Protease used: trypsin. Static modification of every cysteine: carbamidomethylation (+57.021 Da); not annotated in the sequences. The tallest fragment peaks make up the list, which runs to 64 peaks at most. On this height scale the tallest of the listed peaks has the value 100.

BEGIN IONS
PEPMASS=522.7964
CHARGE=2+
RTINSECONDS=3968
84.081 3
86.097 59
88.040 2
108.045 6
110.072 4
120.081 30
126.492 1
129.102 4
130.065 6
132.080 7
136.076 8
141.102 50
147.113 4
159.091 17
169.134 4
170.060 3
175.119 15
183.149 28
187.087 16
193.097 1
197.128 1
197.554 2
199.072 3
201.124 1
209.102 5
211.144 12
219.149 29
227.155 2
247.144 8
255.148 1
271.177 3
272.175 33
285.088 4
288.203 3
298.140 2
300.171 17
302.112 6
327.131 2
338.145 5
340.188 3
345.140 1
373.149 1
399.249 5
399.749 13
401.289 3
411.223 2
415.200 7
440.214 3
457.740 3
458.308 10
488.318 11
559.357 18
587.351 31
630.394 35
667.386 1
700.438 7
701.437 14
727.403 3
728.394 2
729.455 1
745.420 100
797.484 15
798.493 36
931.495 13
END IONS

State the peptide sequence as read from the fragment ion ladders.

Neutral precursor mass: 1043.578 Da, from m/z 522.7964 at charge 2+.

y ions, from the C-terminus, starting at water plus a proton (19.018):
y1 175.119: +156.101 = R
y2 288.203: +113.084 = L/I
y3 401.289: +113.086 = L/I
y4 488.318: +87.029 = S
y5 559.357: +71.039 = A
y6 630.394: +71.037 = A
y7 745.420: +115.026 = D
y8 931.495: +186.075 = W
End of the y ladder to MH+: 113.09 = L/I

b series, reading in from the N-terminus, initial value a proton (1.007):
b2 300.171: +299.164 = a gap, perhaps L/I + W
b3 415.200: +115.029 = D

The matching sequence is LWDAASLLR, which has a calculated mass of 1043.576 Da. The mass differences alone cannot distinguish L from I.

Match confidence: 0.99
Matched peaks:
  86.10 immonium L/I
  88.04 immonium D
  159.09 immonium W
  175.12 y1
  201.12 internal-SL
  271.18 y2-NH3
  272.18 a2
  288.20 y2
  300.17 b2
  302.11 internal-WD
  345.14 internal-DAAS
  373.15 internal-WDA
  401.29 y3
  415.20 b3
  457.74 y8-NH3++
  488.32 y4
  559.36 y5
  630.39 y6
  727.40 y7-H2O
  728.39 y7-NH3
  745.42 y7
  931.50 y8